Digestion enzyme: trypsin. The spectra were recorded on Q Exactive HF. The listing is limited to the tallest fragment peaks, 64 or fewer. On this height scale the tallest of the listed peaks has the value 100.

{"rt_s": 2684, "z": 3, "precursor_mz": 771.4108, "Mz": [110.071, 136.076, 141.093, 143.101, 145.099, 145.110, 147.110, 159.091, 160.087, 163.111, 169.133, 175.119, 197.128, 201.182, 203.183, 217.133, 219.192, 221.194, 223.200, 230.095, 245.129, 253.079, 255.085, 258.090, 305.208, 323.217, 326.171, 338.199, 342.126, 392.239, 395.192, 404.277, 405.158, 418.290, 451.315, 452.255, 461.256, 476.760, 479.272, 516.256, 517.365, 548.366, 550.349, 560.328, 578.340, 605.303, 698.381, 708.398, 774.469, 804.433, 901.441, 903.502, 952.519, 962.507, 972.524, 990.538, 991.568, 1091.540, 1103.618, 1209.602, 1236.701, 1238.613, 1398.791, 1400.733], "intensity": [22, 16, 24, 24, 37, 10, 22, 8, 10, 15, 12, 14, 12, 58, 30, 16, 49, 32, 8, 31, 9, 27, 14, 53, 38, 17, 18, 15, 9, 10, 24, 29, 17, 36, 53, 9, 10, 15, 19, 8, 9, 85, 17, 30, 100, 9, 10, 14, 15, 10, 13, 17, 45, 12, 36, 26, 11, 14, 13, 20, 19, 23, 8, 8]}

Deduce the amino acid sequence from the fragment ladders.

A precursor at m/z 771.4108 with charge 3+ means a neutral mass of 2311.211 Da.

Reading from the C-terminal end, the y series starts at water plus a proton (19.018):
y1 451.315: +432.297 = K(+304.21)
y2 548.366: +97.051 = P
y3 708.398: +160.032 = C(+57.02)
y5 952.519: +244.121 = a gap (could be F + P, or L/I + M, in either order)
y7 1209.602: +257.083 = a gap (could be C(+57.02) + P, or E + Q, in either order)
Subtract the last y ion from the whole peptide (MH+): 1102.62 = a stretch that the mass alone does not identify

Starting from a proton (1.007), the b series reads from the N-terminus:
b1 392.239: +391.232 = S with the terminal +304.21
b2 479.272: +87.033 = S
b3 578.340: +99.068 = V
b5 774.469: +196.129 = a gap (could be P + V, in either order)
b6 903.502: +129.033 = E
b7 990.538: +87.036 = S
b8 1103.618: +113.080 = L/I

Together the steps give (+304.21)-SSV(196.129 Da)ESL(257.083 Da)(244.121 Da)C(+57.02)PK(+304.21), with each open stretch written as its mass. Each L may be isoleucine.

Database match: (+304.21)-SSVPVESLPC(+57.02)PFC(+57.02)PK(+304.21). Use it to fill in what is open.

196.129: PV, 196.121 by calculation
257.083: PC(+57.02), 257.083 by calculation
244.121: PF, 244.121 by calculation
Its calculated mass is 2311.217 Da, and the precursor gives 2311.211.

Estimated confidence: 99%
Annotated peaks: 451.315 y1; 548.366 y2; 708.398 y3; 952.519 y5; 476.760 y5^2; 1209.602 y7; 605.303 y7^2; 392.239 b1; 479.272 b2; 578.340 b3; 774.469 b5; 903.502 b6; 990.538 b7; 1103.618 b8; 461.256 b2-18; 560.328 b3-18; 972.524 b7-18; 550.349 a3; 326.171 int PVE; 405.158 int C(+57.02)PF; 305.208 whole tag